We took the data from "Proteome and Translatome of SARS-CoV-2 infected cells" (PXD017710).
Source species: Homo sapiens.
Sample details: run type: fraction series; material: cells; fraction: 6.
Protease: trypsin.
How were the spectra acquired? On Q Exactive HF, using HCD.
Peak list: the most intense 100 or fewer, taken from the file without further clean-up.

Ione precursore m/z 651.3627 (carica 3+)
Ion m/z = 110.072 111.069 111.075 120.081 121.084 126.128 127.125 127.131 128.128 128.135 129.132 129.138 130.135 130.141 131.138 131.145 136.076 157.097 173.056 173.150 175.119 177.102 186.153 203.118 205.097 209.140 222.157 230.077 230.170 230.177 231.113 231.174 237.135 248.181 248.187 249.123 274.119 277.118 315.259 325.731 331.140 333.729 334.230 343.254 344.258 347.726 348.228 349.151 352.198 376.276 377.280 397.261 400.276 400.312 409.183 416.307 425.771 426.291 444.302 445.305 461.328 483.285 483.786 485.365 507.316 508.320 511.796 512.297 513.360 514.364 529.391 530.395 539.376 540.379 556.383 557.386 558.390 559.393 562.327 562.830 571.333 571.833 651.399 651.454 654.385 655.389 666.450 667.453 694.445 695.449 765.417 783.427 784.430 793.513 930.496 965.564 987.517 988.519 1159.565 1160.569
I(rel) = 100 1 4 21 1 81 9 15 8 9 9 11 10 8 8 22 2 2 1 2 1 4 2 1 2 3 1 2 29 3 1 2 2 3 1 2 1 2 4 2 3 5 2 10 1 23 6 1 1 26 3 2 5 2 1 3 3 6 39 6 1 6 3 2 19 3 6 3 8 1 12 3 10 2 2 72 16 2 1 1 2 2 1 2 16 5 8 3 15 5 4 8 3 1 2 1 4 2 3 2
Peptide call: [TMT6plex]-LTLHVGDGFEFMK[TMT6plex] 99%
Mods: a TMT 6/10/11-plex tag on the N-terminus and a TMT 6/10/11-plex tag on K13
Chemical formula: C85[13C]8H144N18[15N]2O23S
Calculated monoisotopic mass: 1951.0643 Da
Bonds covered: 12 of 12
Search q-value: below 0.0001
Protein: Spermidine synthase (SRM, P19623)
Organism: Homo sapiens
Peak annotations: [(376.276, "y1 +K[TMT6plex]"), (507.316, "y2 +M"), (654.385, "y3 +F"), (783.427, "y4 +E"), (930.496, "y5 +F"), (987.517, "y6 +G"), (1159.565, "y8 +GD"), (343.254, "b1 +[TMT6plex]-L"), (444.302, "b2 +T"), (557.386, "b3 +L"), (694.445, "b4 +H"), (347.726, "b4(2+)"), (793.513, "b5 +V"), (397.261, "b5(2+)"), (425.771, "b6(2+) +G"), (965.564, "b7 +D"), (483.285, "b7(2+)"), (511.796, "b8(2+) +G"), (765.417, "y4-H2O"), (426.291, "b2-H2O"), (539.376, "b3-H2O"), (315.259, "a1"), (416.307, "a2"), (529.391, "a3"), (666.450, "a4"), (157.097, "VG internal"), (173.056, "GD internal"), (177.102, "GF-CO internal"), (205.097, "GF internal"), (209.140, "HV-CO internal"), (230.077, "GDG internal"), (237.135, "HV internal"), (249.123, "FE-CO internal"), (277.118, "FE internal"), (352.198, "TLH internal"), (409.183, "HVGD internal"), (110.072, "immonium H"), (120.081, "immonium F"), (230.170, "intact tag"), (126.128, "reporter ion"), (127.125, "reporter ion"), (127.131, "reporter ion"), (128.128, "reporter ion"), (128.135, "reporter ion"), (129.132, "reporter ion"), (129.138, "reporter ion"), (130.135, "reporter ion"), (130.141, "reporter ion"), (131.138, "reporter ion"), (131.145, "reporter ion"), (111.075, "immonium H 13C"), (121.084, "immonium F 13C"), (231.174, "intact tag 13C"), (344.258, "b1 13C"), (348.228, "b4(2+) 13C"), (377.280, "y1 13C"), (445.305, "b2 13C"), (483.786, "b7(2+) 13C"), (508.320, "y2 13C"), (512.297, "b8(2+) 13C"), (530.395, "a3 13C"), (540.379, "b3-H2O 13C"), (558.390, "b3 13C"), (559.393, "b3 13C2"), (655.389, "y3 13C"), (667.453, "a4 13C"), (695.449, "b4 13C"), (784.430, "y4 13C"), (988.519, "y6 13C"), (1160.569, "y8 13C")]